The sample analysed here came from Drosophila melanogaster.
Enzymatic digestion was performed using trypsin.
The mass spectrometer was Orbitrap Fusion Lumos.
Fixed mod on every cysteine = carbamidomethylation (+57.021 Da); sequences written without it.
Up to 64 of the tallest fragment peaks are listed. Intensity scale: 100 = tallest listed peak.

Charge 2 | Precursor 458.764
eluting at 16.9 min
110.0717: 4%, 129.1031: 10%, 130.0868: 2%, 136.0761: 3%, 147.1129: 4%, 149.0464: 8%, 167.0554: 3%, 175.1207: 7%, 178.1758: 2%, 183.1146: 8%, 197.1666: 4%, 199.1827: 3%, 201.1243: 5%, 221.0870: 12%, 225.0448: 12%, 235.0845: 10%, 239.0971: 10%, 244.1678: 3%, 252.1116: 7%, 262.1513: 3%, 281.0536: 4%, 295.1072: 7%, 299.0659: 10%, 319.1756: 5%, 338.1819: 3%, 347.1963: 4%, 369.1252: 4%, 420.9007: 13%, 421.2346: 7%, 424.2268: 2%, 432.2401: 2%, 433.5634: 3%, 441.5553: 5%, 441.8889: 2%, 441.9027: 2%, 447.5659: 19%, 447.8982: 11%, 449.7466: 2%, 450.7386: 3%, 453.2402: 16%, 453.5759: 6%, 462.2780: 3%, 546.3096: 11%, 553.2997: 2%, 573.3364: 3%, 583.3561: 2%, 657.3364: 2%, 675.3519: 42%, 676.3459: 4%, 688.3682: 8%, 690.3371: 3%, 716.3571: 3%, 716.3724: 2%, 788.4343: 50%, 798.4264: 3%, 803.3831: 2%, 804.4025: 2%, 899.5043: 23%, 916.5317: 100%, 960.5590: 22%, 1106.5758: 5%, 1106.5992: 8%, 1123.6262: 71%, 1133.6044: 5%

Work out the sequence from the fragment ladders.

The precursor appears at m/z 458.764 with charge 2+; its neutral mass is 915.513 Da.

y ladder, read from the C-terminal end, beginning with water plus a proton (19.018):
y1 175.1207: +156.1029 = R
y2 262.1513: +87.0306 = S
y3 319.1756: +57.0243 = G
y5 546.3096: +227.1340 = tentatively A + R, or L/I + N, or Q + V, order unknown
y6 675.3519: +129.0423 = E
y7 788.4343: +113.0824 = L/I
Gap between the last y ion and the whole peptide (MH+): 128.09 = K

Result: KLE<gap 227.1340>GSR, incomplete where a mass is shown. Mass does not tell L from I, so L stands for either.

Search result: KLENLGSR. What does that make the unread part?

- NL: calculated 227.127, observed 227.1340
Total: 915.514 Da calculated, 915.513 Da from the precursor.

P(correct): 0.98
Assigned peaks:
175.1207: y(1)
262.1513: y(2)
319.1756: y(3)
546.3096: y(5)
675.3519: y(6)
338.1819: y(6)(2+)
788.4343: y(7)
657.3364: y(6)-H2O
916.5317: p